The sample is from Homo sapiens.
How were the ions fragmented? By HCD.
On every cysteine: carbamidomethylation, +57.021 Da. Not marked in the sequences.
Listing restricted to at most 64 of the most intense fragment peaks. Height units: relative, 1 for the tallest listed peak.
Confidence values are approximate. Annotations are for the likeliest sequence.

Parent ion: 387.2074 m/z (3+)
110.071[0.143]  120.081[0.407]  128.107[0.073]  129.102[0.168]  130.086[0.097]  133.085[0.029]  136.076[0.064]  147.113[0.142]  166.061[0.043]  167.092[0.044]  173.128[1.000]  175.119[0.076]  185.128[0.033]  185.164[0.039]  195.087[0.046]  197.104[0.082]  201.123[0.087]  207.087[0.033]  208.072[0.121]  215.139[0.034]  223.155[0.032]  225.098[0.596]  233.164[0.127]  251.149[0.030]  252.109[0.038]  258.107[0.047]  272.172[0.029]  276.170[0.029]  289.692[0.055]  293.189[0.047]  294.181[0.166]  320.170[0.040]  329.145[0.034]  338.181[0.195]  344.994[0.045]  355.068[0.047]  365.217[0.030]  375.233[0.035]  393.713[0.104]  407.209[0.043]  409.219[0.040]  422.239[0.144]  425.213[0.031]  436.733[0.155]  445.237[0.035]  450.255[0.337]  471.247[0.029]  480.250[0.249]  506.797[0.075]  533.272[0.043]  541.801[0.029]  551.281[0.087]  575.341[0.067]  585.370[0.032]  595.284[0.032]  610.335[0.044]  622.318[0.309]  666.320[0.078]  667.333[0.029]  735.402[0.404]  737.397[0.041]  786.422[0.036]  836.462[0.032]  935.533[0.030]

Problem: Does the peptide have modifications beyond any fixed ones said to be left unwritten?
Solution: No, there is none to report.

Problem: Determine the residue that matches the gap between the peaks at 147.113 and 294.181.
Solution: gap=147.068; residue=phenylalanine (F); residue mass=147.068

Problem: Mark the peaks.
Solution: 147.11 y1 +K, 294.18 y2 +F, 365.22 y3 +A, 422.24 y4 +G, 551.28 y5 +E, 622.32 y6 +A, 735.40 y7 +I, 436.73 y8^2 +H, 480.25 y9^2 +S, 201.12 b2 +SI, 425.21 b4 +SH, 129.10 y1-H2O, 130.09 y1-NH3, 276.17 y2-H2O, 533.27 y5-H2O, 471.25 y9-H2O^2, 173.13 a2, 185.13 int. IA, 197.10 int. SH-CO, 207.09 int. SH-H2O, 223.16 int. HI-CO, 225.10 int. SH, 251.15 int. HI, 258.11 int. AEG, 320.17 int. ISH-H2O, 329.15 int. AEGA, 338.18 int. ISH, 409.22 int. SHIA, 110.07 imm. H, 120.08 imm. F

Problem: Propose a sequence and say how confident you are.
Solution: SISHIAEGAFK
Probability: 0.99